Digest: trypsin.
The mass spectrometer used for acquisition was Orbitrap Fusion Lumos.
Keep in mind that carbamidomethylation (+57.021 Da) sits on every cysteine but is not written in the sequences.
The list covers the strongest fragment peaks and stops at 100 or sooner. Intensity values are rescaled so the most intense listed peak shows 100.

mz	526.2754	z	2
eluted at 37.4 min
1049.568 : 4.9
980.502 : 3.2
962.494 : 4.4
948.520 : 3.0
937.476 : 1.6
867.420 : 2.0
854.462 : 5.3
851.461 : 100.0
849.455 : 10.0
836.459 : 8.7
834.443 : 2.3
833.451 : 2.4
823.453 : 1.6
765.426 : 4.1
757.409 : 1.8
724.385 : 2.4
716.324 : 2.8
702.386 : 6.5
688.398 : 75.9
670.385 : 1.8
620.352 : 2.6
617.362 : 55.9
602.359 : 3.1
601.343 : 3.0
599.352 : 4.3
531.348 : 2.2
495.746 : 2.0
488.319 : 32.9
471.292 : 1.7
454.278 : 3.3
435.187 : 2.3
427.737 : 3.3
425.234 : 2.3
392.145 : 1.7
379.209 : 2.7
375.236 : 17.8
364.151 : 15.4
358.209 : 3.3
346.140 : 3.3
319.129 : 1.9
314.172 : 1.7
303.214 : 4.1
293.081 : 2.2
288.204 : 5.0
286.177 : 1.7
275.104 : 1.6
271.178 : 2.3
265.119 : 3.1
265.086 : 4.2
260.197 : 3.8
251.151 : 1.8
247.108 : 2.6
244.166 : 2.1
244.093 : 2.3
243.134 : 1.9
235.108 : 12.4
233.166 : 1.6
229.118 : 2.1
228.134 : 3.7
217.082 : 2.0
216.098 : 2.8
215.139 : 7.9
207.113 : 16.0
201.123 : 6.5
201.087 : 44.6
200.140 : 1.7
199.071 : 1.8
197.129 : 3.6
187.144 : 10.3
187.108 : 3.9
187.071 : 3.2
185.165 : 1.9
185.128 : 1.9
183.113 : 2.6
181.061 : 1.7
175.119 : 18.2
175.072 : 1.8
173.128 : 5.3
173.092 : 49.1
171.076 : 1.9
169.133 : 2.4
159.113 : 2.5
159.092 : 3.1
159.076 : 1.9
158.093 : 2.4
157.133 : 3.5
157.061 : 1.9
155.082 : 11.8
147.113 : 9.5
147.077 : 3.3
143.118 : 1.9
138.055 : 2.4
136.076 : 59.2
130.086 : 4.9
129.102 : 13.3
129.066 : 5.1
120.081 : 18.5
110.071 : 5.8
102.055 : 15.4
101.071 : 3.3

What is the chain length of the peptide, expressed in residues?
Number of residues: 9.

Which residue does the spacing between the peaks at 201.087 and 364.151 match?
The spacing of 163.064 matches tyrosine (Y), whose residue mass is 163.063.

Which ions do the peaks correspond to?
175.119 -> y1+ +R | 288.204 -> y2+ +L | 375.236 -> y3+ +S | 488.319 -> y4+ +L | 617.362 -> y5+ +E | 688.398 -> y6+ +A | 851.461 -> y7+ +Y | 980.502 -> y8+ +E | 201.087 -> b2+ +AE | 364.151 -> b3+ +Y | 435.187 -> b4+ +A | 158.093 -> y1-NH3+ | 271.178 -> y2-NH3+ | 358.209 -> y3-NH3+ | 471.292 -> y4-NH3+ | 599.352 -> y5-H2O+ | 670.385 -> y6-H2O+ | 833.451 -> y7-H2O+ | 834.443 -> y7-NH3+ | 962.494 -> y8-H2O+ | 346.140 -> b3-H2O+ | 173.092 -> a2+ | 173.128 -> internal LS-CO | 183.113 -> internal LS-H2O | 201.123 -> internal LS | 207.113 -> internal YA-CO | 215.139 -> internal EL-CO | 235.108 -> internal YA | 243.134 -> internal EL | 314.172 -> internal AEL | 102.055 -> immonium E | 136.076 -> immonium Y

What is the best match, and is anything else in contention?
AEYAELSLR (confidence 99%)

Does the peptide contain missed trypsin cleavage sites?
No.

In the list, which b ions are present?
b2, b3 and b4.